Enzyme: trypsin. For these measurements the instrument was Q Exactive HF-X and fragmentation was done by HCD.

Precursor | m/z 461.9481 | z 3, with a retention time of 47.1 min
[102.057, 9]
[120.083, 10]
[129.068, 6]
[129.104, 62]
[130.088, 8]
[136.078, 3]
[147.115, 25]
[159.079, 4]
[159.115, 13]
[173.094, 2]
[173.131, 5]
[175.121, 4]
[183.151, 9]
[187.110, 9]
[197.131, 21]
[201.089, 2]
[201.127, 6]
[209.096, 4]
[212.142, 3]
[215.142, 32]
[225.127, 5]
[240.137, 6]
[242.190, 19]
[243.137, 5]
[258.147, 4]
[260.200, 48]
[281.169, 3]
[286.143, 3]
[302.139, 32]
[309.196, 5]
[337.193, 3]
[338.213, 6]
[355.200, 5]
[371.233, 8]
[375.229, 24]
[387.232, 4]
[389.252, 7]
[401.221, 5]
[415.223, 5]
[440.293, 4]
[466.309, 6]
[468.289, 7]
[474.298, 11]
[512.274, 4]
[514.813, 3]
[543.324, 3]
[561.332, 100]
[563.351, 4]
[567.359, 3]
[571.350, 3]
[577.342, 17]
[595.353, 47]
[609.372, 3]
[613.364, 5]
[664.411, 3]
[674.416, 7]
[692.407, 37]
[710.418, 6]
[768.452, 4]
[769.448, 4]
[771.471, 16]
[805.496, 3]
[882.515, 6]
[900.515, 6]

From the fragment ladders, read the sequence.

The precursor appears at m/z 461.9481 with charge 3+; its neutral mass is 1382.822 Da.

With water plus a proton (19.018) as the starting point, the y ladder from the C-terminus reads:
y1 147.115: +128.097 = K
y2 260.200: +113.085 = L/I
y3 375.229: +115.029 = D
y4 474.298: +99.069 = V
y5 561.332: +87.034 = S
y6 674.416: +113.084 = L/I
y7 771.471: +97.055 = P
y8 900.515: +129.044 = E
Subtracting the last y ion from MH+: 483.31 = a stretch of undetermined residues

b fragments, read from the N-terminus, starting with one proton (1.007):
b2 243.137: +242.130 = tentatively E + L/I, or K + N, order unknown
b? 613.364: +370.227 = a stretch of undetermined residues
b? 710.418: +97.054 = P

b 243.137 plus y 900.515 differs from the neutral mass plus two protons by 241.19 = tentatively K + L/I, order unknown

These singly charged ions give only part of the sequence: [242.130 Da][241.19 Da]EPLSVDLK. Mass does not tell L from I, so L stands for either.

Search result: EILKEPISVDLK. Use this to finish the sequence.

EI weighs 242.127, for the gap of 242.130.
LK weighs 241.179, for the gap of 241.19.
The peptide's calculated mass is 1382.802 Da.

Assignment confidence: very strong, 99%
Fragment annotation:
- y1+, 147.12
- y2+, 260.20
- y3+, 375.23
- y4+, 474.30
- y5+, 561.33
- y5++, 281.17
- y6+, 674.42
- y7+, 771.47
- y8+, 900.52
- y9++, 514.81
- y10++, 571.35
- b2+, 243.14
- b5+, 613.36
- b6+, 710.42
- y1-H2O+, 129.10
- y1-NH3+, 130.09
- y2-H2O+, 242.19
- y5-H2O+, 543.32
- b2-H2O+, 225.13
- b3-H2O+, 338.21
- b4-H2O+, 466.31
- b5-H2O+, 595.35
- b6-H2O+, 692.41
- b7-H2O+, 805.50
- a1+, 102.06
- a2+, 215.14
- int SV-CO, 159.12
- int IS-CO, 173.13
- int SV, 187.11
- int IS, 201.13
- int KE-H2O, 240.14
- int KE, 258.15
- int SVD, 302.14
- int KEP-H2O, 337.19
- int KEP, 355.20
- int LKE, 371.23
- int ISVD, 415.22
- int LKEP, 468.29
- int PISVD, 512.27